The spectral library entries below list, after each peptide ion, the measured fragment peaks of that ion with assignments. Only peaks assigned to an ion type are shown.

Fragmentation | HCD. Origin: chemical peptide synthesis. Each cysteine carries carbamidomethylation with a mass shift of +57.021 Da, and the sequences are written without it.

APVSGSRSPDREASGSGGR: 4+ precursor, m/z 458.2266
#1 141.102;7 (a2)
#2 169.097;5 (b2)
#3 169.134;13 (PV-CO internal)
#4 197.129;3 (PV internal)
#5 433.215;1 (y5)
#6 438.718;10 (y9 2+)
#7 440.467;24 (y18 4+)
#8 440.718;21 (y18 4+ isotope)
#9 492.570;7 (y15 3+)
#10 520.247;2 (y6)
#11 521.581;90 (y16 3+)
#12 544.759;3 (y11 2+)
#13 554.603;100 (y17 3+)
#14 586.954;38 (y18 3+)
#15 588.273;4 (y12 2+)
#16 591.280;2 (y7)
#17 720.329;1 (y8)
#18 729.838;3 (y15-NH3 2+)
#19 773.352;5 (y16-NH3 2+)
Estimated confidence: firm, 99%